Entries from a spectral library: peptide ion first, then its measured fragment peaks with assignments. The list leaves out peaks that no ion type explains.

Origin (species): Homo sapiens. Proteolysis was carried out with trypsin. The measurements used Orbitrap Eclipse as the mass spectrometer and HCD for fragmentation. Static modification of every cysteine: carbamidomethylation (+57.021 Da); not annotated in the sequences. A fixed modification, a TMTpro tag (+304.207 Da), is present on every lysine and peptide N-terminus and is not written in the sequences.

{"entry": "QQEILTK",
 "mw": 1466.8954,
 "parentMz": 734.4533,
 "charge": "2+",
 "peak_list": {"305.213": [52, "tag ion"],"405.276": [12, "a1"],"433.271": [60, "b1"],"451.318": [100, "y1"],"552.366": [67, "y2"],"561.330": [31, "b2"],"662.377": [12, "a3"],"665.449": [64, "y3"],"690.371": [67, "b3"],"778.534": [31, "y4"],"803.456": [75, "b4"],"888.544": [10, "a5"],"907.577": [15, "y5"],"916.537": [52, "b5"],"999.577": [14, "b6-18"],"1017.590": [30, "b6"],"1035.629": [26, "y6"]}}
Conf.: high, 99%

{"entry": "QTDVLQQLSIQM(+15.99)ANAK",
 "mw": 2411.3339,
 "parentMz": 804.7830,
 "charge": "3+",
 "peak_list": {"242.149": [25, "int LQ"],"257.123": [12, "int QQ"],"276.100": [7, "int QM(+15.99)"],"305.213": [10, "tag ion"],"370.206": [7, "int LQQ"],"433.271": [11, "b1"],"451.318": [49, "y1"],"522.355": [36, "y2"],"534.319": [8, "b2"],"619.370": [8, "y3-17"],"636.397": [40, "y3"],"649.345": [62, "b3"],"707.434": [36, "y4"],"720.420": [6, "a4"],"748.412": [100, "b4"],"790.471": [14, "y5-64"],"854.468": [8, "y5"],"861.496": [85, "b5"],"918.529": [11, "y6-64"],"961.558": [8, "a6"],"965.502": [9, "y6-17"],"982.524": [8, "y6"],"989.555": [52, "b6"],"1031.614": [6, "y7-64"],"1117.612": [21, "b7"],"1118.638": [7, "y8-64"],"1182.642": [6, "y8"],"1230.698": [10, "b8"],"1299.717": [12, "b9-18"],"1317.728": [10, "b9"],"1412.799": [7, "b10-18"]}}
Conf.: high, 99%

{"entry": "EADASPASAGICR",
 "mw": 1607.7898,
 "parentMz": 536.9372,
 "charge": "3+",
 "peak_list": {"141.102": [19, "int PA-28"],"157.097": [3, "int SP-28"],"159.076": [4, "int AS"],"169.097": [16, "int PA"],"175.118": [11, "y1"],"185.091": [3, "int SP"],"187.071": [3, "int AD"],"238.118": [12, "int ASP-18"],"256.128": [10, "int ASP"],"305.213": [4, "tag ion"],"318.122": [16, "y2-17"],"335.148": [7, "y2"],"384.186": [3, "int PASAG"],"406.261": [3, "a1"],"407.204": [9, "y8-18^2"],"416.209": [21, "y8^2"],"434.256": [23, "b1"],"448.232": [6, "y3"],"487.282": [3, "b2-18"],"488.227": [4, "y4-17"],"505.253": [45, "y4"],"505.292": [16, "b2"],"576.290": [32, "y5"],"602.308": [3, "b3-18"],"620.319": [100, "b3"],"645.311": [3, "y6-18"],"646.296": [3, "y6-17"],"663.322": [94, "y6"],"663.359": [8, "a4"],"691.355": [64, "b4"],"716.348": [6, "y7-18"],"734.359": [67, "y7"],"750.392": [15, "a5"],"760.377": [40, "b5-18"],"778.387": [65, "b5"],"813.400": [5, "y8-18"],"814.388": [4, "y8-17"],"831.411": [79, "y8"],"918.442": [4, "y9"]}}
Conf.: high, 99%

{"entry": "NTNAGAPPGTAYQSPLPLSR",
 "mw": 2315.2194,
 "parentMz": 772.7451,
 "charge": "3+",
 "peak_list": {"136.075": [5, "immonium Y"],"155.081": [5, "int PG"],"175.118": [10, "y1"],"238.118": [6, "int PGT-18"],"252.133": [7, "int PPG"],"256.128": [7, "int PGT"],"262.150": [5, "y2"],"305.213": [6, "tag ion"],"327.165": [7, "int PGTA"],"353.180": [10, "int PPGT"],"419.256": [16, "b1"],"424.218": [9, "int PPGTA"],"455.260": [13, "y4-17"],"472.286": [26, "y4"],"520.303": [11, "b2"],"634.346": [24, "b3"],"677.388": [5, "a4"],"682.422": [34, "y6"],"684.865": [6, "y13-18^2"],"693.870": [15, "y13^2"],"705.382": [19, "b4"],"733.392": [11, "y14-18^2"],"733.891": [12, "y14-18^2 13C"],"742.397": [72, "y14^2"],"745.379": [5, "b5-17"],"762.404": [72, "b5"],"769.454": [39, "y7"],"805.446": [41, "a6"],"816.415": [5, "b6-17"],"833.441": [100, "b6"],"880.488": [6, "y8-17"],"897.512": [22, "y8"],"1060.575": [29, "y9"],"1131.611": [17, "y10"],"1232.659": [7, "y11"],"1289.680": [16, "y12"],"1368.722": [5, "y13-18"],"1369.722": [5, "y13-18 13C"],"1386.733": [37, "y13"],"1483.785": [13, "y14"],"1484.788": [13, "y14 13C"]}}
Conf.: high, 99%

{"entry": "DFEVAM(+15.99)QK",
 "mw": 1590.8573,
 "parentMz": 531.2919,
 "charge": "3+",
 "peak_list": {"120.080": [4, "immonium F"],"219.079": [5, "int AM(+15.99)"],"305.213": [15, "tag ion"],"331.710": [6, "y3-64^2"],"355.195": [4, "y3-17^2"],"363.710": [6, "y3^2"],"420.239": [31, "b1"],"451.318": [70, "y1"],"539.313": [4, "a2"],"561.365": [5, "y2-18"],"562.349": [24, "y2-17"],"567.307": [18, "b2"],"579.376": [28, "y2"],"662.413": [7, "y3-64"],"668.354": [12, "a3"],"696.349": [100, "b3"],"726.411": [6, "y3"],"733.449": [6, "y4-64"],"767.422": [7, "a4"],"795.417": [30, "b4"],"866.454": [14, "b5"],"1013.486": [6, "b6"]}}
Conf.: high, 99%

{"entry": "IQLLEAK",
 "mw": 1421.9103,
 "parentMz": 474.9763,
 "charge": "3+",
 "peak_list": {"199.180": [3, "int LL-28"],"215.138": [4, "int LE-28"],"226.163": [4, "y1^2"],"227.174": [2, "int LL"],"243.133": [6, "int LE"],"261.681": [3, "y2^2"],"305.213": [12, "tag ion"],"390.302": [8, "a1"],"418.297": [45, "b1"],"451.318": [43, "y1"],"518.360": [4, "a2"],"522.355": [46, "y2"],"546.355": [100, "b2"],"631.444": [12, "a3"],"633.386": [10, "y3-18"],"642.412": [2, "b3-17"],"651.397": [32, "y3"],"659.438": [76, "b3"],"744.527": [1, "a4"],"755.495": [1, "b4-17"],"764.480": [5, "y4"],"772.521": [7, "b4"],"901.562": [1, "b5"]}}
Conf.: high, 99%